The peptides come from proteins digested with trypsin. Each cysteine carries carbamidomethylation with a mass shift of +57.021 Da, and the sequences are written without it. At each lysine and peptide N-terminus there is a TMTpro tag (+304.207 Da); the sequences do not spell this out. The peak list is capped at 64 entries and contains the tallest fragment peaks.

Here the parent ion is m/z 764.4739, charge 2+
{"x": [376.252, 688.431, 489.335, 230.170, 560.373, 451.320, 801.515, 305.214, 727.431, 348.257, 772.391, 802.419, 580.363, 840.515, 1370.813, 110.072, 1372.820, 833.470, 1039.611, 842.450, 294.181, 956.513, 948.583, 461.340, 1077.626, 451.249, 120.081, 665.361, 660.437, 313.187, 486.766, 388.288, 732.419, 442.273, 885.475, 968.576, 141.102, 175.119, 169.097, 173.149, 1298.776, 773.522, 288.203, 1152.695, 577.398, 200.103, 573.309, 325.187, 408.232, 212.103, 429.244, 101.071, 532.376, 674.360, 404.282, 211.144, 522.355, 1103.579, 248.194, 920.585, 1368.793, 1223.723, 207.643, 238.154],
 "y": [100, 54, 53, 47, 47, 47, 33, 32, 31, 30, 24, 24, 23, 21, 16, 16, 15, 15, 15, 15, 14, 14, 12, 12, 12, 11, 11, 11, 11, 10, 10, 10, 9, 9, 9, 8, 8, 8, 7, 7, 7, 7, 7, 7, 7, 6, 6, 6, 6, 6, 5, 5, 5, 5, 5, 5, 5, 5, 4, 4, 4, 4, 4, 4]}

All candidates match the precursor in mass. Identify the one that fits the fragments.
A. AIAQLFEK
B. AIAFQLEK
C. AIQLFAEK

A. Compare the matched b and y ions: 14 for A, 10 for B and 8 for C.

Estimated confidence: 0.99
Fragment assignments: 376.252 is b1, 688.431 is b4, 489.335 is b2, 560.373 is b3, 451.320 is y1, 801.515 is b5, 305.214 is tag ion, 727.431 is y3, 348.257 is a1, 580.363 is y2, 840.515 is y4, 1039.611 is y6, 948.583 is b6, 461.340 is a2, 1077.626 is b7, 120.081 is imm F, 660.437 is a4, 313.187 is internal-IAQ, 968.576 is y5, 773.522 is a5, 1152.695 is y7, 200.103 is internal-AQ, 101.071 is imm Q, 532.376 is a3, 920.585 is a6